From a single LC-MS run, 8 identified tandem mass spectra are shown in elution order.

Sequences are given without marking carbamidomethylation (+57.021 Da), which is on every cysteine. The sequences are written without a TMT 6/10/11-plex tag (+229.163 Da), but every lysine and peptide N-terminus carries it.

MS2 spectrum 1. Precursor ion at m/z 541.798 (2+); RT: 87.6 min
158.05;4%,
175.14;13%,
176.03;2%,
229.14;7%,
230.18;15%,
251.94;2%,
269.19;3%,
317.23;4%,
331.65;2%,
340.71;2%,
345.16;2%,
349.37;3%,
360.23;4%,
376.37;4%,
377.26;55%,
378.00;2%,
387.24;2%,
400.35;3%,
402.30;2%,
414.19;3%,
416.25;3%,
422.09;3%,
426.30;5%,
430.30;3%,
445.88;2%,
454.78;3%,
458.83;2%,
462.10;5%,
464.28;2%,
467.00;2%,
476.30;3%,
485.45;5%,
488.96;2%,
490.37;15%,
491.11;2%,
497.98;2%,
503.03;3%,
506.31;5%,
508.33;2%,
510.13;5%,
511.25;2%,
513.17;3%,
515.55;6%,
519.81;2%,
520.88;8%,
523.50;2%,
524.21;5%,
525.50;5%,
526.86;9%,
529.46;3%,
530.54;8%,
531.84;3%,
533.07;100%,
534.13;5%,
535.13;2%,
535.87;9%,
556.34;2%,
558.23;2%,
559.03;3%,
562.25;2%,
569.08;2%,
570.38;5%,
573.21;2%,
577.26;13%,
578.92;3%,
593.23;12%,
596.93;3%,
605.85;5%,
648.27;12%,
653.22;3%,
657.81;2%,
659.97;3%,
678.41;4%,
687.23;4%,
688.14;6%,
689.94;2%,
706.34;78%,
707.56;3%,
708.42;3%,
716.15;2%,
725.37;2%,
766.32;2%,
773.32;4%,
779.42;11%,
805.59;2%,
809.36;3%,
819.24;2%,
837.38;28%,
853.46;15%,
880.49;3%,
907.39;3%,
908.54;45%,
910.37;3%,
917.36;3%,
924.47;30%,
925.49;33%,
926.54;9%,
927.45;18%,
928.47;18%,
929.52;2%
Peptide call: FLSEMAR - confident, 98%
Modifications: only the fixed ones | Molecular formula: C45[13C]4H80N11[15N]O13S
Peak labels:
| m/z | ion |
|---|---|
| 175.14 | y1 |
| 229.14 | y2-17 |
| 377.26 | y3 or b1 |
| 490.37 | b2 |
| 506.31 | y4 |
| 533.07 | p-18^2 |
| 577.26 | b3 |
| 593.23 | y5 |
| 706.34 | y6 |
| 837.38 | b5 |
| 908.54 | b6 |

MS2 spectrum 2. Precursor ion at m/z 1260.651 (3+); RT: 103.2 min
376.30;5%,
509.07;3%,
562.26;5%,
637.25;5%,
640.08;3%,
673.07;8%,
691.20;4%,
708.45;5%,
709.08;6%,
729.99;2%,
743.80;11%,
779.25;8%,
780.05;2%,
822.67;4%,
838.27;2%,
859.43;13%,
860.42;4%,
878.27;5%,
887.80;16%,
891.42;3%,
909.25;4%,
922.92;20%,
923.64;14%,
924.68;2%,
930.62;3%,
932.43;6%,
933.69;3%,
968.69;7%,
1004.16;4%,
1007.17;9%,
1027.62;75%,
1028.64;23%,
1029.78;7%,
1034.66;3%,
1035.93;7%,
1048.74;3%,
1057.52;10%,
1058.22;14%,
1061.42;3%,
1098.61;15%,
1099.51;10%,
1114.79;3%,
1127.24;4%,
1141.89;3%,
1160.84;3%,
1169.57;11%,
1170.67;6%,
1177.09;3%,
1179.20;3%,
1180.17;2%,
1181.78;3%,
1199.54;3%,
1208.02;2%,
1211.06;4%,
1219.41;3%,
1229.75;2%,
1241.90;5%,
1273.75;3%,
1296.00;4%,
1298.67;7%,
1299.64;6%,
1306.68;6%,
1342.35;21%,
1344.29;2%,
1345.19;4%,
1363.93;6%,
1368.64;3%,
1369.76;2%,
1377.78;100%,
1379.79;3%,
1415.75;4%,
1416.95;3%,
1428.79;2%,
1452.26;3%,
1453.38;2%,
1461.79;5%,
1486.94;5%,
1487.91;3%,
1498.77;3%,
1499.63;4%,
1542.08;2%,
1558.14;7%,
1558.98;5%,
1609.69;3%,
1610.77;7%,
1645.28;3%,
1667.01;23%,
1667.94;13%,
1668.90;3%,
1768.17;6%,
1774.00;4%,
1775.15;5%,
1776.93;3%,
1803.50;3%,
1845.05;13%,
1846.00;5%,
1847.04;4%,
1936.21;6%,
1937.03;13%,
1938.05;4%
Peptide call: RATASTDEVLAAAASEAPATPAAEEAAPAPAEGEK - confident, 99%
Modifications: only the fixed ones | Molecular formula: C155[13C]8H265N41[15N]2O59
Peak labels:
| m/z | ion |
|---|---|
| 376.30 | y1 |
| 562.26 | y3 |
| 743.80 | b13^2 |
| 779.25 | b14^2 |
| 859.43 | y6 |
| 860.42 | y6 13C |
| 887.80 | b16^2 |
| 922.92 | b17^2 |
| 930.62 | y7 |
| 932.43 | b7 |
| 968.69 | y18^2 |
| 1004.16 | y19^2 |
| 1007.17 | b19^2 |
| 1027.62 | y8 |
| 1028.64 | y8 13C |
| 1057.52 | b20^2 |
| 1098.61 | y9 |
| 1099.51 | y9 13C |
| 1169.57 | y10 |
| 1170.67 | y10 13C |
| 1241.90 | b24^2 |
| 1273.75 | b10 |
| 1298.67 | y11 |
| 1299.64 | y11 13C |
| 1486.94 | b13 |
| 1487.91 | b13 13C |
| 1498.77 | y13 |
| 1667.01 | y15 |
| 1667.94 | y15 13C |
| 1774.00 | b16 |
| 1775.15 | b16 13C |
| 1845.05 | b17 |
| 1846.00 | b17 13C |
| 1936.21 | y18 |

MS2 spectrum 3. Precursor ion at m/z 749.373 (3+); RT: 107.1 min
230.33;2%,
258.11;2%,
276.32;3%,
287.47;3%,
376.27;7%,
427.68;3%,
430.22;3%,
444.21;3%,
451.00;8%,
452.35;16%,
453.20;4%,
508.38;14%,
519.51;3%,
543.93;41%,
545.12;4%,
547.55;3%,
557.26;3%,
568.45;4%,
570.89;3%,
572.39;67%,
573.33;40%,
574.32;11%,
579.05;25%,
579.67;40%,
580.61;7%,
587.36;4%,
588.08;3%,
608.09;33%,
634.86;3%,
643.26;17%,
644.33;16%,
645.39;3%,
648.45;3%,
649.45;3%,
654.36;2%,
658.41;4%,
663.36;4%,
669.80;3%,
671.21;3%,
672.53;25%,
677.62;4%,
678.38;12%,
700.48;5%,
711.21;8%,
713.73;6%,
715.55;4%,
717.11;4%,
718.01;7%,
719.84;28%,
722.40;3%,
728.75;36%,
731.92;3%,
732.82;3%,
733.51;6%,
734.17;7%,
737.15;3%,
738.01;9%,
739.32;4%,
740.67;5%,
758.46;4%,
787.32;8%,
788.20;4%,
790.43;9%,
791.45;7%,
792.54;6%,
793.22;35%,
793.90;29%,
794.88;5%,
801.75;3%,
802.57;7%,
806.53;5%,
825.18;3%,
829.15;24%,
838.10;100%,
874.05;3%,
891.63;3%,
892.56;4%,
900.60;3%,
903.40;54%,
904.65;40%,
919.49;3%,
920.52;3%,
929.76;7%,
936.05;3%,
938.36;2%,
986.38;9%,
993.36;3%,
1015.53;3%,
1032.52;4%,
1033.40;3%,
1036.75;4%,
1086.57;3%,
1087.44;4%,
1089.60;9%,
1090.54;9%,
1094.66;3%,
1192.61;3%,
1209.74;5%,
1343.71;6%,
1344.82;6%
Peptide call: EAPMELDAAGEPSAQMITR - confident, 99%
Modifications: only the fixed ones | Molecular formula: C91[13C]4H157N24[15N]O33S2
Peak labels:
| m/z | ion |
|---|---|
| 276.32 | y2 |
| 430.22 | b2 |
| 452.35 | y8^2 |
| 543.93 | b8^2 |
| 579.67 | b9^2 |
| 608.09 | b10^2 |
| 648.45 | y5 |
| 658.41 | b4 |
| 672.53 | b11^2 |
| 787.32 | b5 |
| 788.20 | b5 13C |
| 806.53 | y7 |
| 900.60 | b6 |
| 903.40 | y8 |
| 986.38 | b17^2 |
| 1015.53 | b7 |
| 1032.52 | y9 |
| 1033.40 | y9 13C |
| 1086.57 | b8 |
| 1089.60 | y10 |
| 1343.71 | b11 |

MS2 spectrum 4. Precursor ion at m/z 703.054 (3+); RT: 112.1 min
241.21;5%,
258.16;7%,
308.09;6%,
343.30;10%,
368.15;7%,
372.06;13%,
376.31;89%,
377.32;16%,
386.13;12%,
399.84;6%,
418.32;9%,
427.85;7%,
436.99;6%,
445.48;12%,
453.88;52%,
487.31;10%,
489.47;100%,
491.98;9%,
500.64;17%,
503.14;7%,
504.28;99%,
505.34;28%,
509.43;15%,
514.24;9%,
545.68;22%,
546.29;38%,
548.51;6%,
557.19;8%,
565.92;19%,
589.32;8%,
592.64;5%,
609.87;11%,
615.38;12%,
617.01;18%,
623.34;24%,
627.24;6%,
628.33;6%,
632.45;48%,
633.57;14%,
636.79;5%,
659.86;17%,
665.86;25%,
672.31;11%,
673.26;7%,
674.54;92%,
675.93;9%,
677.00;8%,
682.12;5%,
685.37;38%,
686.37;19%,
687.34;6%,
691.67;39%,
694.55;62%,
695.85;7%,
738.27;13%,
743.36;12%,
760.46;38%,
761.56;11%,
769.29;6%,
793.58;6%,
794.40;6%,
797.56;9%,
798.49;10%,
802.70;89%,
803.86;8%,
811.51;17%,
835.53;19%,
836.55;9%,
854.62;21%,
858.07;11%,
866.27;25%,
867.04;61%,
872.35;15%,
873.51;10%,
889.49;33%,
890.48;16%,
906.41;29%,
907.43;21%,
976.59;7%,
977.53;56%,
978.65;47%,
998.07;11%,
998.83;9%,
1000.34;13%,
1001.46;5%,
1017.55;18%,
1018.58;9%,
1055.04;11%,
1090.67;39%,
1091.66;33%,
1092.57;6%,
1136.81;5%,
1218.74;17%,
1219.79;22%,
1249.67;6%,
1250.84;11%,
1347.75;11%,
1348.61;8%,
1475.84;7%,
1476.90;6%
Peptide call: AEELYAALQEQQQK - confident, 99%
Modifications: only the fixed ones | Molecular formula: C87[13C]8H153N21[15N]2O30
Peak labels:
| m/z | ion |
|---|---|
| 376.31 | y1 |
| 377.32 | y1 13C |
| 445.48 | y5^2 |
| 453.88 | b6^2 |
| 487.31 | y2-17 |
| 489.47 | b7^2 |
| 504.28 | y2 |
| 505.34 | y2 13C |
| 509.43 | y6^2 |
| 546.29 | b8^2 |
| 565.92 | y7^2 |
| 609.87 | b9^2 |
| 615.38 | y3-17 |
| 632.45 | y3 |
| 633.57 | y3 13C |
| 636.79 | y9^2 |
| 672.31 | b4 |
| 674.54 | b10^2 |
| 738.27 | b11^2 |
| 760.46 | y4 |
| 761.56 | y4 13C |
| 793.58 | b12-18^2 |
| 802.70 | b12^2 |
| 835.53 | b5 |
| 836.55 | b5 13C |
| 889.49 | y5 |
| 890.48 | y5 13C |
| 906.41 | b6 |
| 907.43 | b6 13C |
| 977.53 | b7 |
| 1017.55 | y6 |
| 1018.58 | y6 13C |
| 1090.67 | b8 |
| 1091.66 | b8 13C |
| 1218.74 | b9 |
| 1347.75 | b10 |
| 1348.61 | b10 13C |
| 1475.84 | b11 |
| 1476.90 | b11 13C |

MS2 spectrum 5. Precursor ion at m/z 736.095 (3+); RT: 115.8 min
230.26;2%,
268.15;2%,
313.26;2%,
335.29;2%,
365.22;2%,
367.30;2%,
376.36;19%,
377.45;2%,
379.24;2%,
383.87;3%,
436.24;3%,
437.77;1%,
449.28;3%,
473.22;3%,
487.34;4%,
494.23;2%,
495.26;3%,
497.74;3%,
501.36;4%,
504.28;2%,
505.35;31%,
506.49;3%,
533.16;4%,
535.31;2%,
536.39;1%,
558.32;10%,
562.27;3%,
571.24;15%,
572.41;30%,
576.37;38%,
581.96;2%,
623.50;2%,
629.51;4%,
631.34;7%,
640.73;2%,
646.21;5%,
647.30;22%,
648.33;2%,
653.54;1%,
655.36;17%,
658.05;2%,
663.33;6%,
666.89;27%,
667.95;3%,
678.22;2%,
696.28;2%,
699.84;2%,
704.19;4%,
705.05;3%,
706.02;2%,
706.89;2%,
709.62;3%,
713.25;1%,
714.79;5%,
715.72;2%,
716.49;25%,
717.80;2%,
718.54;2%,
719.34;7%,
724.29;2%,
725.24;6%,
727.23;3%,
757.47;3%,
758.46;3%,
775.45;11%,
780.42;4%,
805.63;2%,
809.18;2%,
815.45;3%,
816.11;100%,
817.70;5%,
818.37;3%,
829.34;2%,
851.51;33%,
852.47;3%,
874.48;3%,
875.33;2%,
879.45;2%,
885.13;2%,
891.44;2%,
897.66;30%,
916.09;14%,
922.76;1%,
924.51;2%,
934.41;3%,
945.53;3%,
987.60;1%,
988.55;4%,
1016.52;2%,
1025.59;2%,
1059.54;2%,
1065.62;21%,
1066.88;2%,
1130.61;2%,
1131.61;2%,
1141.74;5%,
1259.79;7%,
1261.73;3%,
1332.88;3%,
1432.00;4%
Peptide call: ASIAPPMPAPVAVQAAEK - confident, 99%
Modifications: only the fixed ones | Molecular formula: C94[13C]8H170N22[15N]2O27S
Peak labels:
| m/z | ion |
|---|---|
| 376.36 | y1 |
| 377.45 | y1 13C |
| 487.34 | y2-18 |
| 501.36 | b3 |
| 505.35 | y2 |
| 506.49 | y2 13C |
| 558.32 | y3-18 |
| 571.24 | y9^2 |
| 572.41 | b4 |
| 576.37 | y3 |
| 647.30 | y4 |
| 648.33 | y4 13C |
| 655.36 | y11^2 |
| 666.89 | b12^2 |
| 716.49 | b13^2 |
| 757.47 | y5-18 |
| 775.45 | y5 |
| 816.11 | b15^2 |
| 851.51 | b16^2 |
| 874.48 | y6 |
| 875.33 | y6 13C |
| 897.66 | b7 |
| 916.09 | b17^2 |
| 945.53 | y7 |
| 1065.62 | b9 |
| 1141.74 | y9 |
| 1261.73 | b11 |
| 1332.88 | b12 |
| 1432.00 | b13 |

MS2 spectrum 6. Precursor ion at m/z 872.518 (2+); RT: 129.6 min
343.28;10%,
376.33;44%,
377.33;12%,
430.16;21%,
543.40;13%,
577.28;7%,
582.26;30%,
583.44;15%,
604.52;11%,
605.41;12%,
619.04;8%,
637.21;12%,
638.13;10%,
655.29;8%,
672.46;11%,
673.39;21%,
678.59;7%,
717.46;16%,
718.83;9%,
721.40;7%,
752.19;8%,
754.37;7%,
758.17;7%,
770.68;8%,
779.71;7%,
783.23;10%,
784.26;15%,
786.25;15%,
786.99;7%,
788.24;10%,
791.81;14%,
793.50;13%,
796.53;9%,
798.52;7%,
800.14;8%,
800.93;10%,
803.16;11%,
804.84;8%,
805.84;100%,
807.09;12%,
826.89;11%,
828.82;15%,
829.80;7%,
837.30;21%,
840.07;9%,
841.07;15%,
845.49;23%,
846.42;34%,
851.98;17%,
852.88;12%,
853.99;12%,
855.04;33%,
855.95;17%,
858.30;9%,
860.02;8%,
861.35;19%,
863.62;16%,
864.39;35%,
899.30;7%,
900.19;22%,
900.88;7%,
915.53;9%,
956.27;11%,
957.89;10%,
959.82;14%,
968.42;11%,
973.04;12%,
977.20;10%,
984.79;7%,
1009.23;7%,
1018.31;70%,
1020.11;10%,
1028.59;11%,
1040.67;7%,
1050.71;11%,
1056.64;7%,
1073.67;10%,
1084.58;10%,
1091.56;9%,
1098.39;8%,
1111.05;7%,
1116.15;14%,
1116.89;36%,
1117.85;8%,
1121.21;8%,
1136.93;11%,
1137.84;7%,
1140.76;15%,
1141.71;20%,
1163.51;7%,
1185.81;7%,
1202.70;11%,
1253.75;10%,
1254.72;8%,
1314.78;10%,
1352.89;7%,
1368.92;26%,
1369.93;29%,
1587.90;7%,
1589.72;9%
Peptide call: AEIENLGALIDK - confident, 99%
Modifications: only the fixed ones | Molecular formula: C72[13C]8H136N16[15N]2O24
Peak labels:
| m/z | ion |
|---|---|
| 376.33 | y1 |
| 377.33 | y1 13C |
| 430.16 | b2 |
| 543.40 | b3 |
| 604.52 | y3 |
| 655.29 | b4-17 |
| 672.46 | b4 |
| 717.46 | y4 |
| 786.25 | b5 |
| 845.49 | y6 |
| 863.62 | p-18^2 |
| 864.39 | p-17^2 |
| 899.30 | b6 |
| 1140.76 | b9 |
| 1253.75 | b10 |
| 1254.72 | b10 13C |
| 1314.78 | y10 |
| 1368.92 | b11 |

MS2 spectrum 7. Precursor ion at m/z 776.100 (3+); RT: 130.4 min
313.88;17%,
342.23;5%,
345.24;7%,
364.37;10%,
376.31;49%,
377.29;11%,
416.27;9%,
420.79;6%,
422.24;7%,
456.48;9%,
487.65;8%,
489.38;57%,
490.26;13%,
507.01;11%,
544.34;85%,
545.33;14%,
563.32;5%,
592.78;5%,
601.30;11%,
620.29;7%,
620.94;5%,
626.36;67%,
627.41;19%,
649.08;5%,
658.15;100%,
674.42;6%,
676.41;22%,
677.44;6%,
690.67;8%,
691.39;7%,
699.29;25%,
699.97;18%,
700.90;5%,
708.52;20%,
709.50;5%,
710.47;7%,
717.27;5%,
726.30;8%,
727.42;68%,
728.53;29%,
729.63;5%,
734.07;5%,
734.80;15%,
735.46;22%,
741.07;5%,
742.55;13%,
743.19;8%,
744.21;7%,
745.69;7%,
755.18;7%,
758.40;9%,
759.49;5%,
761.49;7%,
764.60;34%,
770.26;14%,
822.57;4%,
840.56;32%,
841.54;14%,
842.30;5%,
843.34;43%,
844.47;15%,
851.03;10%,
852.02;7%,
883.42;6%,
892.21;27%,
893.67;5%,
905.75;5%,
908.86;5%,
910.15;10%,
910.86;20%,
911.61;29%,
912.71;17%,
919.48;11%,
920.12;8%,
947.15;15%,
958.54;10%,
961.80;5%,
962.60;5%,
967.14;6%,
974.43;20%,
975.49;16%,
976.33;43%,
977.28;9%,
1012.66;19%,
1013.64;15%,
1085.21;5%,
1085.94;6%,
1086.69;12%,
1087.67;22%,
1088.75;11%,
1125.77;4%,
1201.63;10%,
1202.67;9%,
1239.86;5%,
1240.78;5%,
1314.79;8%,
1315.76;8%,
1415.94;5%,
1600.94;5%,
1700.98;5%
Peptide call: DAQPSDMLNLTALTHLK - confident, 99%
Modifications: only the fixed ones | Molecular formula: C96[13C]8H174N24[15N]2O31S
Peak labels:
| m/z | ion |
|---|---|
| 313.88 | y3^2 |
| 345.24 | b1 |
| 364.37 | y4^2 |
| 376.31 | y1 |
| 377.29 | y1 13C |
| 416.27 | b2 |
| 420.79 | y5^2 |
| 456.48 | y6^2 |
| 489.38 | y2 |
| 490.26 | y2 13C |
| 507.01 | y7^2 |
| 544.34 | b3 or b8^2 |
| 601.30 | b9^2 |
| 626.36 | y3 |
| 627.41 | y3 13C |
| 658.15 | b10^2 |
| 699.29 | b11-18^2 |
| 708.52 | b11^2 |
| 727.42 | y4 |
| 728.53 | y4 13C |
| 734.80 | b12-18^2 |
| 742.55 | y11^2 |
| 770.26 | p-18^3 |
| 822.57 | y5-18 |
| 840.56 | y5 |
| 841.54 | y5 13C |
| 843.34 | b6 or y13^2 |
| 851.03 | b14^2 |
| 892.21 | y14^2 |
| 893.67 | y6-18 |
| 911.61 | y6 |
| 912.71 | y6 13C |
| 919.48 | b15^2 |
| 947.15 | y15-18^2 |
| 967.14 | b16-18^2 |
| 974.43 | b7 |
| 976.33 | b16^2 |
| 1012.66 | y7 |
| 1013.64 | y7 13C |
| 1087.67 | b8 |
| 1088.75 | b8 13C |
| 1125.77 | y8 |
| 1201.63 | b9 |
| 1202.67 | b9 13C |
| 1239.86 | y9 |
| 1314.79 | b10 |
| 1315.76 | b10 13C |
| 1700.98 | b14 |

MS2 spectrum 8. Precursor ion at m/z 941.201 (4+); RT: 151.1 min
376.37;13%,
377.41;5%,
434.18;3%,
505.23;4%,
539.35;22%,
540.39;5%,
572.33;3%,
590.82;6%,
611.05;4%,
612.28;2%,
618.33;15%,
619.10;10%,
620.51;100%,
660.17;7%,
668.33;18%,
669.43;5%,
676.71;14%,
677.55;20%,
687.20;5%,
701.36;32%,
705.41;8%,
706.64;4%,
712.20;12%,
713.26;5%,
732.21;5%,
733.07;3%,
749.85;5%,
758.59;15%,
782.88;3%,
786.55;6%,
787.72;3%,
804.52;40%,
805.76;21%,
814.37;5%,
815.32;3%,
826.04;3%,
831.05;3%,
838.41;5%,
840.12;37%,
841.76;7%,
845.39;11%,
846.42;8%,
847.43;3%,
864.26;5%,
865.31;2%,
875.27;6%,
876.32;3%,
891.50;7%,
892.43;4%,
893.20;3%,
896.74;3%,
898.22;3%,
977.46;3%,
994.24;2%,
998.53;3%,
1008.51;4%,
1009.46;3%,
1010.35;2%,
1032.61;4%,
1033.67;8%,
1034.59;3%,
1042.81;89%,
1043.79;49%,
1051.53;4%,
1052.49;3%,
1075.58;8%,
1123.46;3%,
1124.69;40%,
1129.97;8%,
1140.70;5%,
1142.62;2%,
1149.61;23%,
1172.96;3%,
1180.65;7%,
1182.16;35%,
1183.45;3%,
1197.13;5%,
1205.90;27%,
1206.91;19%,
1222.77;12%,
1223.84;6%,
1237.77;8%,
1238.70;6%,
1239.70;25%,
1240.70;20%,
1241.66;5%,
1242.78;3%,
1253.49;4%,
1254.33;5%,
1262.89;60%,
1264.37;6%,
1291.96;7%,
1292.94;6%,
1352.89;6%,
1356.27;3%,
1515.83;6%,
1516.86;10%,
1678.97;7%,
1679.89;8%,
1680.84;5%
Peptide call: FGALSVSCEGYDYPDDQYILPGSCGLEYK - confident, 99%
Modifications: only the fixed ones | Molecular formula: C163[13C]8H251N35[15N]2O54S2
Peak labels:
| m/z | ion |
|---|---|
| 376.37 | y1 |
| 434.18 | b2 |
| 505.23 | b3 |
| 539.35 | y2 |
| 540.39 | y2 13C |
| 618.33 | b4 |
| 620.51 | y9^2 |
| 668.33 | y3 |
| 669.43 | y3 13C |
| 705.41 | b5 |
| 758.59 | b12^2 |
| 786.55 | b6-18 |
| 787.72 | b6-18 13C |
| 804.52 | b6 |
| 838.41 | y5 |
| 840.12 | b13^2 |
| 891.50 | b7 |
| 892.43 | b7 13C |
| 998.53 | y6 |
| 1033.67 | y16-18^2 or b8-18 |
| 1042.81 | y16^2 |
| 1051.53 | b8 |
| 1052.49 | b8 13C |
| 1142.62 | y8 |
| 1180.65 | b9 |
| 1205.90 | b19^2 |
| 1237.77 | b10 |
| 1238.70 | b10 13C |
| 1239.70 | y9 |
| 1240.70 | y9 13C |
| 1356.27 | y21^2 |
| 1515.83 | b12 |
| 1678.97 | b13 |
| 1679.89 | b13 13C |

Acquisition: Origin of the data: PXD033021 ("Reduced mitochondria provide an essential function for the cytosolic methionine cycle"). In terms of species, the sample is from Paratrimastix pyriformis. Differential centrifugation fractions (9 pellets plus cytosol); SP3 trypsin digestion; TMT10plex labelling; pooled and high-pH reversed-phase fractionated into 8 fractions; nanoLC on 50 cm EASY-Spray column, Orbitrap Fusion SPS-MS3. Sample details: material: cells; tmt channels: differential centrifugation subcellular fractions (LOPIT). Protease used: trypsin. Instrument used: Orbitrap Fusion. Fragmentation used: CID. Fragment m/z values are accurate only to about 0.5.